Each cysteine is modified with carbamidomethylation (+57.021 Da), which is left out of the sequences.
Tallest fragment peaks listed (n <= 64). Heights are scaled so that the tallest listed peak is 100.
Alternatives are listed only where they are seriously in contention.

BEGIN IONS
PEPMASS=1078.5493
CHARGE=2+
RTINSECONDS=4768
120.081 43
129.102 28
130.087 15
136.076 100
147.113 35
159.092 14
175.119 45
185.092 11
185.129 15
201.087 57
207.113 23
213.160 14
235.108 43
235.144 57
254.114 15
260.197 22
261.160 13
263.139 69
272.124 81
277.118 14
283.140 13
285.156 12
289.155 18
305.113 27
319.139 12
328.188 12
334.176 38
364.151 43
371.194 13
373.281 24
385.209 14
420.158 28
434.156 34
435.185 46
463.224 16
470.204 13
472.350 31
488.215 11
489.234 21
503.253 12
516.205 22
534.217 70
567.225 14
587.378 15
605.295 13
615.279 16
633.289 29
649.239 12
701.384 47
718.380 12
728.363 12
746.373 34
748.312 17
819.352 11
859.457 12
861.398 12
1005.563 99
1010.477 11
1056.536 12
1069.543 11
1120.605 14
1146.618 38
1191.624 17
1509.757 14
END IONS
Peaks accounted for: y1 +K (147.113); y2 +I (260.197); y3 +L (373.281); y4 +V (472.350); y5 +D (587.378); y9 (1005.563); y11 +AD (1191.624); y14 +GNF (1509.757); b2 +VY (263.139); b3 +A (334.176); b4 +E (463.224); y1-H2O (129.102); y1-NH3 (130.087); y14-H2O++ (746.373); a2 (235.144); precursor-H2O++ (1069.543); internal-AEA-H2O (254.114); internal-AEA (272.124); internal-LGN (285.156); internal-GNF (319.139); internal-DVL (328.188); internal-YAE (364.151); internal-EALG (371.194); internal-AEAL (385.209); internal-YAEA (435.185); internal-PSSFD (534.217); internal-PSSFDV (633.289); immonium F (120.081); immonium Y (136.076)
Peptide: VYAEALGNFADPSSFDVLIK
P(correct): 99%
Mods: none
Matched intensity: 59%
Cleavages seen: 11 of 19
From protein: HEAT repeat domain-containing protein (TDE_1319, Q73N37)
Species: Treponema denticola
Order taken from the database: V1-Y2, A5-L6, G7-F9, A10-D11, P12-F15

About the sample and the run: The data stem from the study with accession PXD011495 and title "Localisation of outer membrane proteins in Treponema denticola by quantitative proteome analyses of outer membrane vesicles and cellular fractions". The sample derives from Treponema denticola ATCC 35405. Sample conditions: strain: ATCC 35405. Protease for the digest: trypsin. Note that the data were acquired on Q Exactive with HCD fragmentation.